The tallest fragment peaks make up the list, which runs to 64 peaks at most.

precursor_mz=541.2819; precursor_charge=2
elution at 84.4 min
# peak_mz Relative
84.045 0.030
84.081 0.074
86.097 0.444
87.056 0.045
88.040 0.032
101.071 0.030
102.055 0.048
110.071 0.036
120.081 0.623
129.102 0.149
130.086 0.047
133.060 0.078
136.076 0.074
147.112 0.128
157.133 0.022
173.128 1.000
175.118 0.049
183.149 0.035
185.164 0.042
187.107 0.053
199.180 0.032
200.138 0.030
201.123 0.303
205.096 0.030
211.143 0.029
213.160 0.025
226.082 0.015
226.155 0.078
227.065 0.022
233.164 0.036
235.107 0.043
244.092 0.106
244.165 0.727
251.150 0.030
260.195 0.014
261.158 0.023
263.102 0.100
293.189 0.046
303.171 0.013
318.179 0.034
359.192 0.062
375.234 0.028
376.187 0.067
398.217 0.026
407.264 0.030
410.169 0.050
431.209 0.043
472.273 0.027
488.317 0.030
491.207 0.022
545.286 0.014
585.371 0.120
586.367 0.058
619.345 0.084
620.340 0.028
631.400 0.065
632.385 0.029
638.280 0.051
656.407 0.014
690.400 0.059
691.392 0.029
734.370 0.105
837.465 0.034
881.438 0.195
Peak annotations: y1+ 147.112, y2+ 244.165, y3+ 359.192, y4+ 472.273, y5+ 619.345, y6+ 734.370, y7+ 881.438, b2+ 201.123, y1-H2O+ 129.102, y1-NH3+ 130.086, y2-H2O+ 226.155, a2+ 173.128, internal LF-CO 233.164, internal FD-CO 235.107, internal LF 261.158, internal FD 263.102, internal LFD 376.187, internal FDF 410.169, imm K-NH3 84.081, imm L/I 86.097, imm D 88.040, imm F 120.081
Candidate: SLFDFIDPK [high, 99%]
Mods: none
Formula: C52H76N10O15
Calculated monoisotopic mass: 1080.5492 Da
Explained intensity: 73%
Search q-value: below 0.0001
Observed mass: 1080.549 Da
Probably mixed in: LHFFLTGFAPLISR (3+), giving y1+ 175.118, b2+ 251.150, y3+ 375.234, b3+ 398.217, y4+ 488.317, b4+ 545.286, y5+ 585.371, y6+ 656.407

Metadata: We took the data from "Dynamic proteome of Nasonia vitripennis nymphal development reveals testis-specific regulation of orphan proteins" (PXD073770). This sample is of Nasonia vitripennis origin. Proteolysis was carried out with trypsin. Which instrument? Q Exactive HF.